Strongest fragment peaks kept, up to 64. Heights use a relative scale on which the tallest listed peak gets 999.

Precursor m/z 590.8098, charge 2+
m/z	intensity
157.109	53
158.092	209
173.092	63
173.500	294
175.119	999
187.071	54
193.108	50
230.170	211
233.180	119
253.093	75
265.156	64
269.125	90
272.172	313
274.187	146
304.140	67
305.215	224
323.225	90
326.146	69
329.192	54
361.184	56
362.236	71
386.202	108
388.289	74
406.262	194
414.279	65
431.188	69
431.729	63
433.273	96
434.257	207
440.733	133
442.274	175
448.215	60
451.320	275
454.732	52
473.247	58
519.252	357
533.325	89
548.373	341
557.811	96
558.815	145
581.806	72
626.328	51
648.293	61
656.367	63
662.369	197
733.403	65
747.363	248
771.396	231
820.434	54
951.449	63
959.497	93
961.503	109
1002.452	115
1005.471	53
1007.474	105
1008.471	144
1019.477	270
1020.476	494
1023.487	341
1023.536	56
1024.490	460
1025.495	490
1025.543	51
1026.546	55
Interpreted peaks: 175.119 y1+ +R; 361.184 y3+ +GE; 448.215 y4+ +S; 519.252 y5+ +A; 648.293 y6+ +E; 747.363 y7+ +V; 434.257 b1+ +[TMTpro]-E; 533.325 b2+ +V; 662.369 b3+ +E; 733.403 b4+ +A; 820.434 b5+ +S; 157.109 y1-H2O+; 158.092 y1-NH3+; 431.188 y4-NH3+; 406.262 a1+; 581.806 prec-H2O++; 305.215 whole tag
Best hit: [TMTpro]-EVEASGER - confident
Modifications: a TMTpro tag on the N-terminus
Explained intensity: 32%
Bonds covered: 6 of 7
Protein match: Nesprin-2 (Syne2, A0A8I5ZNW6)
Position in protein: 1973-1980
Species: Rattus norvegicus
Precursor neutral mass: 1179.605 Da
Stretches of unproven order: G6-E7

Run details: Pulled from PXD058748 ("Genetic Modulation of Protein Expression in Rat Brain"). The sample analysed here came from Rattus norvegicus. Experimental condition: material: whole brain. Digestion protease: trypsin. Instrument and fragmentation method: Orbitrap Fusion, HCD.